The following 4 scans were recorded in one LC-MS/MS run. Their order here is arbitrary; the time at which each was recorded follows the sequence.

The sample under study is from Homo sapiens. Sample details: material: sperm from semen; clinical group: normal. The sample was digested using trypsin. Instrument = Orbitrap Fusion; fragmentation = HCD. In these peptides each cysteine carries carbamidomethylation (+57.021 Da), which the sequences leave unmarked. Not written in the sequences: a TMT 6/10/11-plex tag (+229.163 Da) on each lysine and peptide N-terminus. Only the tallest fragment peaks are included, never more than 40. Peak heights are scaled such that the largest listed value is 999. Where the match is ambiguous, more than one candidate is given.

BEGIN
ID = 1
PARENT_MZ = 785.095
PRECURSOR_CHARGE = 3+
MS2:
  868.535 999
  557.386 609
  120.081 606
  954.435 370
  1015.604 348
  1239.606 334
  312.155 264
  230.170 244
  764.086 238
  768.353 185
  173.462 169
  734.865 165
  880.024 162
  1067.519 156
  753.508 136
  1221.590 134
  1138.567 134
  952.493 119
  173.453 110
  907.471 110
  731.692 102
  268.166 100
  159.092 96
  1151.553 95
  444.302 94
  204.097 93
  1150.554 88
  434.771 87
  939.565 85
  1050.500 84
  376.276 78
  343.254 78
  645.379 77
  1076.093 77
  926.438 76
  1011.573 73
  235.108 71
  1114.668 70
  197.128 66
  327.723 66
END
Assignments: y2+ +NA 204.10; y6+ 952.49; y7+ +D 1067.52; y8+ +A 1138.57; y9+ +T 1239.61; b1+ +I 343.25; b2+ +T 444.30; b3+ +L 557.39; b5+ +PV 753.51; b6+ +D 868.54; b7+ +F 1015.60; b8+ +V 1114.67; b12++ 880.02; y7-NH3+ 1050.50; y9-H2O+ 1221.59; y11-NH3++ 734.87; int PV 197.13; int PVD 312.16; int TADK 645.38; imm. F 120.08; cleaved tag 230.17
Possible identities:
1. ITLPVDFVTADKFDENA | confident
RT (min): 34.6

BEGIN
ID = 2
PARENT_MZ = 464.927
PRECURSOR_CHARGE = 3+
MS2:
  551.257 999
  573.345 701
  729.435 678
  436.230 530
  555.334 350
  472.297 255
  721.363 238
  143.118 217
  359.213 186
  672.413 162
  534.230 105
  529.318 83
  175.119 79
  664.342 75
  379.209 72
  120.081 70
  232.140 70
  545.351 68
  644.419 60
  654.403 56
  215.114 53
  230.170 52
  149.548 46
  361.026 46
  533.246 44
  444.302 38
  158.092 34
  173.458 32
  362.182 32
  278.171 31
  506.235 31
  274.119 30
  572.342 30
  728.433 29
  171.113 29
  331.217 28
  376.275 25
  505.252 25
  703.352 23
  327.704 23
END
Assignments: y1+ +R 175.12; y2+ +G 232.14; y3+ +F 379.21; y4+ +G 436.23; y5+ +N[+0.9840] 551.26; y6+ +I 664.34; y7+ +G 721.36; b1+ +E 359.21; b2+ +L 472.30; b3+ +T 573.35; b4+ +V 672.41; b5+ +G 729.44; y1-NH3+ 158.09; y2-NH3+ 215.11; y3-NH3+ 362.18; y5-NH3+ 534.23; b3-H2O+ 555.33; b4-H2O+ 654.40; a1+ 331.22; a2+ 444.30; a3+ 545.35; a4+ 644.42; int GI-CO 143.12; int GI 171.11; imm. F 120.08; cleaved tag 230.17
Possible identities:
1. ELTVGIN[+0.9840]GFGR | confident
RT (min): 27.1

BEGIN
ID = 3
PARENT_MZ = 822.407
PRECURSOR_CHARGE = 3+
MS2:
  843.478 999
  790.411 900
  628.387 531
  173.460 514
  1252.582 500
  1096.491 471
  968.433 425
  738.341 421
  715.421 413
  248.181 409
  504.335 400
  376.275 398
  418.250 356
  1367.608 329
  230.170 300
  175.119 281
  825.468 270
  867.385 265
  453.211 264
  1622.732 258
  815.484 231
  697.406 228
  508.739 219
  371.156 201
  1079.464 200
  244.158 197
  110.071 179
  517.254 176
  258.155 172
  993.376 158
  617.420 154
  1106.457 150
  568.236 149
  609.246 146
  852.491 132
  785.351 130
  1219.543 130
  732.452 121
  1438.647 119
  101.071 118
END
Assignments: y1+ +R 175.12; y3+ +YD 453.21; y4+ +D 568.24; y6+ +GL 738.34; y7+ +E 867.39; y8+ +T 968.43; y9+ +Q 1096.49; y11+ +GV 1252.58; y12+ +N[+0.9840] 1367.61; y13+ +A 1438.65; y15+ +PS 1622.73; b2+ +ST 418.25; b4+ +PL 628.39; b5+ +S 715.42; b6+ +Q 843.48; y9-NH3+ 1079.46; b5-H2O+ 697.41; b6-H2O+ 825.47; a6+ 815.48; int PSAN[+0.9840] 371.16; imm. Q 101.07; cleaved tag 230.17
Possible identities:
1. STPLSQPSAN[+0.9840]GVQTEGLDYDR | confident
RT (min): 22.4

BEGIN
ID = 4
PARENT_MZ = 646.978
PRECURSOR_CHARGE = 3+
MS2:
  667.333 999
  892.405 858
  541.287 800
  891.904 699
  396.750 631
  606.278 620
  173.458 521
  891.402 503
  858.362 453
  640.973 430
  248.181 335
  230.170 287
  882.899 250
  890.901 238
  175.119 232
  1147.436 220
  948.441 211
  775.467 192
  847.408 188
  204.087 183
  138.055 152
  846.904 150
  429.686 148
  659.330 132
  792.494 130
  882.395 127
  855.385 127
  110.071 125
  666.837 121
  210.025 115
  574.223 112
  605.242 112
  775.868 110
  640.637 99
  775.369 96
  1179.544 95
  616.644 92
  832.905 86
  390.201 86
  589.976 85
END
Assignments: y1+ +R 175.12; y4+ +PYK 792.49; y4++ 396.75; y6++ +CE 541.29; y8++ +HN[+0.9840] 667.33; y10++ +TD 775.37; b1+ +C 390.20; b3+ +TD 606.28; b5+ +HN[+0.9840] 858.36; b5++ 429.69; b7+ +CE 1147.44; b7++ 574.22; y4-NH3+ 775.47; parent-H2O+++ 640.97; imm. H 110.07; cleaved tag 230.17; y10++ isotope 775.87
Possible identities:
1. CTDHN[+0.9840]CEPYKR | confident
RT (min): 10.9